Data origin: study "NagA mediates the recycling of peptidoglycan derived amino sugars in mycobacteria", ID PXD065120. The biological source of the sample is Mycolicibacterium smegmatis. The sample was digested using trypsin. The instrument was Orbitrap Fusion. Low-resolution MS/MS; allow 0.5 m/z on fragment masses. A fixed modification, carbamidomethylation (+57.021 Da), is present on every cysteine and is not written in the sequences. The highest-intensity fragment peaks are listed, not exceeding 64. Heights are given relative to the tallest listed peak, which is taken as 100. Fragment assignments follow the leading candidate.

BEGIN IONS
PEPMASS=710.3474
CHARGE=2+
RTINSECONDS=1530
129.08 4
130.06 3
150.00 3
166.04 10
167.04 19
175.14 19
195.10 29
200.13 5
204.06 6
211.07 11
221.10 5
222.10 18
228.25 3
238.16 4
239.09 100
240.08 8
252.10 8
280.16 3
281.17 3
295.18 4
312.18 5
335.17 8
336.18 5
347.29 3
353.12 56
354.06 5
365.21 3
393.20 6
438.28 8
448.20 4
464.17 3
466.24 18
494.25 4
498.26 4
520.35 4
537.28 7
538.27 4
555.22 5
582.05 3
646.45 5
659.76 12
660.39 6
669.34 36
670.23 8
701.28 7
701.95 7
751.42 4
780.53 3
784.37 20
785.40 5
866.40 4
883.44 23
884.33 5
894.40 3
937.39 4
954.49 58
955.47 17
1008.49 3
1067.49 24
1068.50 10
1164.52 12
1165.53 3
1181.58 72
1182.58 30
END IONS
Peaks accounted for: 175.14 y(1) +R | 312.18 y(2) +H | 498.26 y(3) +W | 555.22 y(4) +G | 669.34 y(5) +N | 784.37 y(6) +D | 883.44 y(7) +V | 954.49 y(8) +A | 1067.49 y(9) +I | 1181.58 y(10) +N | 659.76 y(11)^2 +H | 239.09 b(2) +TH | 353.12 b(3) +N | 466.24 b(4) +I | 751.42 b(7) +AVD | 295.18 y(2)-NH3 | 866.40 y(7)-NH3 | 937.39 y(8)-NH3 | 1164.52 y(10)-NH3 | 221.10 b(2)-H2O | 222.10 b(2)-NH3 | 335.17 b(3)-H2O | 448.20 b(4)-H2O | 520.35 b(5)-NH3 | 211.07 a(2) | 438.28 a(4) | 354.06 b(3) 13C | 670.23 y(5) 13C | 785.40 y(6) 13C | 884.33 y(7) 13C | 955.47 y(8) 13C | 1068.50 y(9) 13C | 1165.53 y(10)-NH3 13C | 1182.58 y(10) 13C
Candidate: THNIAVDNGWHR - firm
PTMs: none | Chemical formula: C61H90N22O18 | Calculated monoisotopic mass: 1418.6803 Da | Matched intensity: 78% | Backbone bonds with an ion: 11 of 11 | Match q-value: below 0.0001 | Measured neutral mass: 1418.680 Da | Residues whose order the peaks leave open: none